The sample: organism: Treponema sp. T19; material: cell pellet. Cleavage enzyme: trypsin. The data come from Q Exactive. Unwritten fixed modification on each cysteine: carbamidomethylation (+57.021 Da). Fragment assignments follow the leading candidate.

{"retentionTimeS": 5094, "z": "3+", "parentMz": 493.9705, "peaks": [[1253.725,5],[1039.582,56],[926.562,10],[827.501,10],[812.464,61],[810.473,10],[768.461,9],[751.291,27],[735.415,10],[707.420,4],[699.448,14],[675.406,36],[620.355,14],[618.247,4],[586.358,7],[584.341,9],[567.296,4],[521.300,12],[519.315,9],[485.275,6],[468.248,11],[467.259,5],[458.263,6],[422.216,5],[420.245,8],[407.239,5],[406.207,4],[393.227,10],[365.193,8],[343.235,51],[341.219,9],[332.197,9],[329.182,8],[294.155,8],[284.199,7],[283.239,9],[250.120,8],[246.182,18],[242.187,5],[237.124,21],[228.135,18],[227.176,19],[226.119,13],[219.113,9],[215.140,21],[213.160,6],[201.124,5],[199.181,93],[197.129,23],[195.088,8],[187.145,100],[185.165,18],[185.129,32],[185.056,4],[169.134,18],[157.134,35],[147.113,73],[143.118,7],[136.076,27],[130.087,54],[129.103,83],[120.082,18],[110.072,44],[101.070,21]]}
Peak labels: a2 (199.181) | y1-H2O (129.103) | y1 (147.113) | y8 (812.464) | y1-NH3 (130.087) | imm H (110.072) | y7 (675.406) | b2 (227.176) | y2 (246.182) | int IGG (228.135) | int HGVV (393.227) | y5 (519.315) | int IGGI (341.219) | int GGIH (365.193) | int HGV (294.155) | int TIGG (329.182) | y4 (420.245) | y13 (1253.725) | int IHGV (407.239)
Plausible peptides:
* IITIGGIHGVVSSVK (prob. 99%)
Chemical formula: C67H118N18O19 | Backbone bonds with an ion: 7 of 14 | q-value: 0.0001 | Protein: Sec translocon accessory complex subunit YajC (HMPREF9195_00362, A0AA87NVK5)